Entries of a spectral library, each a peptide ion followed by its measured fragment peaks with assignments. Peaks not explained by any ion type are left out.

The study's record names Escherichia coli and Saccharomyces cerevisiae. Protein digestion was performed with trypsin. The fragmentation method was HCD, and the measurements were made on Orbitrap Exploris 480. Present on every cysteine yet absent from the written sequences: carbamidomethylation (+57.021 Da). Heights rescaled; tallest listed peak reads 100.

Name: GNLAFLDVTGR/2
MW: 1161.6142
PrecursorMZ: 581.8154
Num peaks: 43
120.081 16 imm(F)
144.077 4 a2
155.045 19 b2-NH3
157.133 5 internal LA-CO
158.092 3 y1-NH3
172.072 100 b2
175.119 8 y1
183.113 1 internal VT-H2O
185.128 5 internal LA
191.118 4 internal AF-CO
200.139 2 internal NL-CO
201.123 1 internal VT
215.115 3 y2-NH3
219.113 4 internal AF
228.133 3 internal NL
232.141 7 y2
233.165 5 internal FL-CO
257.160 12 a3
261.160 3 internal FL
267.145 3 b3-H2O
268.128 5 b3-NH3
285.156 52 b3
316.160 7 y3-NH3
328.197 4 a4
332.197 3 internal LAF
333.189 12 y3
339.166 13 b4-NH3
356.192 9 b4
376.186 5 internal FLD
404.223 2 y7^2
415.228 2 y4-NH3
432.257 34 y4
475.263 3 a5
486.233 4 b5-NH3
503.259 2 b5
530.260 3 y5-NH3
547.283 43 y5
643.345 2 y6-NH3
660.367 55 y6
789.425 2 y7-H2O
807.436 93 y7
878.473 65 y8
991.557 8 y9
Assignment confidence: 99%

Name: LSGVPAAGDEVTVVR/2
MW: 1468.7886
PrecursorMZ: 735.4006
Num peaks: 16
129.113 6 imm(R)
169.097 7 internal PA
173.128 8 a2
175.119 13 y1
201.123 19 b2
240.133 33 b3-H2O
258.146 9 b3
329.218 26 a4
357.212 7 b4
557.299 19 y11^2
557.801 19 y11^2+i
874.460 15 y8
945.499 11 y9
1016.535 8 y10
1017.547 9 y10+i
1113.588 100 y11
Assignment confidence: 99%

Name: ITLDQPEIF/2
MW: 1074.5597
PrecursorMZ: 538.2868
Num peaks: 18
120.081 95 imm(F)
166.086 100 y1
187.144 13 a2
197.128 9 b2-H2O
199.108 19 internal PE-CO
215.140 31 b2
227.101 36 internal PE
229.117 7 internal LD
244.094 14 internal DQ
279.170 21 y2
310.212 15 b3-H2O
340.187 18 internal PEI
357.175 7 internal LDQ
443.252 13 b4
458.225 24 internal TLDQ
505.265 9 y4
571.309 39 b5
797.410 11 b7
Assignment confidence: 99%

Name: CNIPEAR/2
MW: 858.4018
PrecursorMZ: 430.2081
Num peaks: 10
133.044 15 a1
175.119 15 y1
236.629 14 y4^2
246.156 34 y2
257.073 7 b2-H2O
258.054 7 b2-NH3
275.081 53 b2
298.142 7 internal PEA
472.250 100 y4
585.333 17 y5
Assignment confidence: 95%

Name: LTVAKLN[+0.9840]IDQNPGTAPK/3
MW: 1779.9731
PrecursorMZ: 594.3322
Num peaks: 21
129.102 79 y1-H2O
187.144 70 a2
197.129 22 b2-H2O
215.139 50 b2
226.156 13 y2-H2O
228.134 15 y5-H2O^2
244.165 62 y2
285.666 27 y6^2
296.198 14 b3-H2O
315.204 15 y3
327.165 13 internal PGTA
473.269 16 y5
570.324 100 y6
684.377 27 y7
741.452 17 b7
795.405 17 y8-NH3
812.424 15 y8
927.457 19 y9
969.563 12 b9
1155.563 22 y11
1268.643 21 y12
Assignment confidence: 99%

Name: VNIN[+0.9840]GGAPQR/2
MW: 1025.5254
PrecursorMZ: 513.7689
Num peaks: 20
141.102 2 internal AP-CO
169.097 13 internal AP
175.119 7 y1
186.124 10 a2
197.092 16 b2-NH3
200.139 14 internal NI-CO
214.118 76 b2
228.135 6 internal NI
301.113 3 internal N[+0.9840]GGA
383.203 12 y3-NH3
400.230 13 y3
407.218 2 y8^2
471.266 4 y4
528.289 12 y5
568.289 2 y6-NH3
585.310 50 y6
683.316 8 y7-NH3
700.337 100 y7
813.420 49 y8
910.435 5 y9-NH3
Assignment confidence: 99%